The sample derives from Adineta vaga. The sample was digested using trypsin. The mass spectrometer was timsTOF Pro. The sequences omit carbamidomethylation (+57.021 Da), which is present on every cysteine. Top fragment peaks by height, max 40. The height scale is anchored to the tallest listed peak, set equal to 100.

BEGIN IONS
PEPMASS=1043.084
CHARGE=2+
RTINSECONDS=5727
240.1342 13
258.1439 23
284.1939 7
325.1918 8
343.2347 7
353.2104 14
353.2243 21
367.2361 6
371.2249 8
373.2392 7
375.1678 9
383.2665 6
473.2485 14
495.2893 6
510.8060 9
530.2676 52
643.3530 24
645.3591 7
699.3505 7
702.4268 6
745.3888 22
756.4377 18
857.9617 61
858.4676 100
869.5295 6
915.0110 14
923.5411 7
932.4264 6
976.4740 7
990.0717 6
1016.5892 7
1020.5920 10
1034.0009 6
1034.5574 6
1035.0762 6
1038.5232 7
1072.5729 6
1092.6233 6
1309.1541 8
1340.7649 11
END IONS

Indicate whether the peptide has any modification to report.
None.

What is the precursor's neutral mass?
2084.153 Da, the result of (m/z minus 1.00728) times 2.

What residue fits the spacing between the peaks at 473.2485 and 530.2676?
The step is 57.0191; glycine (G) has residue mass 57.0215 and matches it.

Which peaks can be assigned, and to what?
[(240.13, "b3-H2O"), (258.14, "b3"), (343.23, "a4"), (353.22, "b4-H2O"), (371.22, "b4"), (375.17, "internal PNY"), (473.25, "y4"), (530.27, "y5"), (643.35, "y6"), (699.35, "internal PNYPNL"), (745.39, "b7"), (756.44, "y7"), (857.96, "y15++"), (858.47, "y15++ isotope"), (869.53, "y8"), (1016.59, "y9"), (1034.56, "parent-NH3++"), (1340.76, "y12")]

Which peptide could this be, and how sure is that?
GVTIPNYPNLFLLLGPNSR
Match confidence: 99%

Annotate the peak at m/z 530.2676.
m/z 530.2676, ion y5, the last 5 residues (GPNSR), charge 1+.

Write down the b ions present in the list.
b3, b4 and b7.

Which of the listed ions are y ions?
y4, y5, y6, y7, y8, y9, y12 and y15.